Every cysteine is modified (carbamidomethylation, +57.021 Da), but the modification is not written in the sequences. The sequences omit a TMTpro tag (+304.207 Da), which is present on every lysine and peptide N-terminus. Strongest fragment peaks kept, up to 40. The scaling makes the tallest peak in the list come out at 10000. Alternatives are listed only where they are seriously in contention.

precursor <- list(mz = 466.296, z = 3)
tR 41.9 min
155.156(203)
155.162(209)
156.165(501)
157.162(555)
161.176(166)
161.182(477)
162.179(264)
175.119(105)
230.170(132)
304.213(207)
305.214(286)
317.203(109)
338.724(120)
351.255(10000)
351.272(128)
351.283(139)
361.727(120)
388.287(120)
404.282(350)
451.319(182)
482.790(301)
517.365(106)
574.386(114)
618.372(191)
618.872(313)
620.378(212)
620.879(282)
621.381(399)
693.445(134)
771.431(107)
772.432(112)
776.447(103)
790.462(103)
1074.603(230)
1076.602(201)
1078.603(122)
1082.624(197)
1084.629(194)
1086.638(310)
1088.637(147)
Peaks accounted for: y(1) 451.319; y(2)^2+ 304.213; y(3)^2+ 361.727; b(1) 404.282; b(2) 517.365; b(3) 574.386; b(5) 790.462; intact tag 305.214
Leading candidate: VIGTN(+0.98)RK
ID confidence: 0.90
Molecular formula: C49[13C]14H111N13[15N]4O17
Monoisotopic mass: 1395.8695 Da
Matched intensity: 8%
Backbone bonds with an ion: 6 of 6
From protein: Transforming growth factor-beta-induced protein ig-h3 (TGFBI, Q15582)
Protein's organism: Homo sapiens
Order not fixed by the main ion series: none

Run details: The specimen is from Homo sapiens. Protease used: trypsin. Instrument: Orbitrap Exploris 480 (fragmentation by HCD).